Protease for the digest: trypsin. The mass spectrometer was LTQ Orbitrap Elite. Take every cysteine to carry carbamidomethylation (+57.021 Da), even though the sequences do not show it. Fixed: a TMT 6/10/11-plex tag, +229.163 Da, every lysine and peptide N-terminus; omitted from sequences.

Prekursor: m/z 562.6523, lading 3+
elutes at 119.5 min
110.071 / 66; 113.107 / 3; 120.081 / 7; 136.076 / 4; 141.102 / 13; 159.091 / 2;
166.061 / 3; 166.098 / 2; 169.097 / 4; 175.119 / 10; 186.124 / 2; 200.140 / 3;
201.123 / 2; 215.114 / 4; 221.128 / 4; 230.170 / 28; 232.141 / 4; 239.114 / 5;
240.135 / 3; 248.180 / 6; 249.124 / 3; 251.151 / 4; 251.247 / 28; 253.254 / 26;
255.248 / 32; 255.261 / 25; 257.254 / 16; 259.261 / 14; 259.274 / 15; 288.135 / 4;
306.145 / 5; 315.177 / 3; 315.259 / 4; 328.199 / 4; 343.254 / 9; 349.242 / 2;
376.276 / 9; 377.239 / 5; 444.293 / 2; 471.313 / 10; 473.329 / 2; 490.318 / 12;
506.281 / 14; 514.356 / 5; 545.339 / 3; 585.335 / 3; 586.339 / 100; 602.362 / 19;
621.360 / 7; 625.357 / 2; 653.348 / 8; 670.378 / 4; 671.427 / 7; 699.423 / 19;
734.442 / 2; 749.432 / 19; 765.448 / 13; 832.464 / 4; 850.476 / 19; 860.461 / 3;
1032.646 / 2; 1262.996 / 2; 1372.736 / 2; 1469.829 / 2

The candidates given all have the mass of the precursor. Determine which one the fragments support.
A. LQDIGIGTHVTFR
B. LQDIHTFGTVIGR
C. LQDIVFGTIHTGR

Selected: B, LQDIHTFGTVIGR. How many b and y ions match? 5 for A, 11 for B and 6 for C.

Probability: 0.90
Explained peaks: 586.34 -> b3, 110.07 -> imm(H), 230.17 -> cleaved tag, 699.42 -> b4, 749.43 -> y7, 850.48 -> y8, 602.36 -> y6, 175.12 -> y1, 471.31 -> b2, 343.25 -> b1, 120.08 -> imm(F), 671.43 -> a4, 239.11 -> internal-HT, 306.15 -> internal-TFG, 221.13 -> internal-TF-28, 215.11 -> y2-17, 315.26 -> a1, 251.15 -> internal-IH, 232.14 -> y2, 288.14 -> internal-TFG-18, 328.20 -> y3-17, 832.46 -> y8-18, 585.34 -> y6-17, 249.12 -> internal-TF, 545.34 -> y5, 444.29 -> y4, 201.12 -> internal-TV